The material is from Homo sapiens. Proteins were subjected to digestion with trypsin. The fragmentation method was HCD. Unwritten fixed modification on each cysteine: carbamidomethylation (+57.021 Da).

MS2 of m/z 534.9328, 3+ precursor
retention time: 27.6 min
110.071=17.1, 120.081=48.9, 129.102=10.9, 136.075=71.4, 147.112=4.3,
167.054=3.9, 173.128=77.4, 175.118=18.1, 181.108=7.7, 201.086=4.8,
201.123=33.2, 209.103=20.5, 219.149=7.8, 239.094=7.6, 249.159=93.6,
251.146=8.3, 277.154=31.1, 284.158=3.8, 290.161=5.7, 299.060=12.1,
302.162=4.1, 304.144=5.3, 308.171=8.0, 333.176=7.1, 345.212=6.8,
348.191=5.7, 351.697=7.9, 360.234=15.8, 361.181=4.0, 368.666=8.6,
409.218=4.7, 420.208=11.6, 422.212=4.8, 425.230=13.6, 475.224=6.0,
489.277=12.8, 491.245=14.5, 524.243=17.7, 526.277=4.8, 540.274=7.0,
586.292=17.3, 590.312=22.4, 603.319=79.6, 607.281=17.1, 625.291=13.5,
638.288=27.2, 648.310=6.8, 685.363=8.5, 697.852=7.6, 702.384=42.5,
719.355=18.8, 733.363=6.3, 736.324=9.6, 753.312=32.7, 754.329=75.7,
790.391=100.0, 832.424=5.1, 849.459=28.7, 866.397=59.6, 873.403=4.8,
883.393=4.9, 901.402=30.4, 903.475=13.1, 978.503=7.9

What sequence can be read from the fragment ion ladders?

The precursor appears at m/z 534.9328 with charge 3+; its neutral mass is 1601.777 Da.

y fragments, read from the C-terminus, starting with one water and one proton (19.018):
y1 175.118: +156.100 = R
y3 360.234: +185.116 = a gap that may be G + K (this step gives no order)
y4 489.277: +129.043 = E
y5 603.319: +114.042 = N
y6 702.384: +99.065 = V
y7 849.459: +147.075 = F
y8 978.503: +129.044 = E
Remainder from the last y ion to MH+: 624.28 = a gap that this step does not resolve

With a proton (1.007) as the starting point, the b ladder from the N-terminus reads:
b2 209.103: +208.096 = a gap that may be A + H (this step gives no order)
b3 308.171: +99.068 = V
b4 409.218: +101.047 = T
b5 524.243: +115.025 = D
b6 625.291: +101.048 = T
b7 754.329: +129.038 = E
b8 901.402: +147.073 = F

The steps fix <208.096>VTDTEFVNE<185.116>R, where a mass stands for residues that they leave open.

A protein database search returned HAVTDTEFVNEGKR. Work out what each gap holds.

208.096 Da is HA, whose residues add up to 208.096.
185.116 Da is GK, whose residues add up to 185.116.
The peptide's calculated mass is 1601.780 Da.

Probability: 99%
Interpreted peaks: 110.071 -> imm(H); 120.081 -> imm(F); 173.128 -> int. VT-CO; 175.118 -> y1; 181.108 -> a2; 201.123 -> int. VT; 209.103 -> b2; 290.161 -> b3-H2O; 302.162 -> y5²⁺; 304.144 -> b6-H2O²⁺; 308.171 -> b3; 351.697 -> y6²⁺; 360.234 -> y3; 368.666 -> b7-H2O²⁺; 409.218 -> b4; 425.230 -> y7²⁺; 489.277 -> y4; 524.243 -> b5; 540.274 -> y9²⁺; 586.292 -> y5-NH3; 603.319 -> y5; 607.281 -> b6-H2O; 625.291 -> b6; 648.310 -> y11²⁺; 685.363 -> y6-NH3; 697.852 -> y12²⁺; 702.384 -> y6; 733.363 -> y13²⁺; 736.324 -> b7-H2O; 754.329 -> b7; 832.424 -> y7-NH3; 849.459 -> y7; 873.403 -> a8; 883.393 -> b8-H2O; 901.402 -> b8; 978.503 -> y8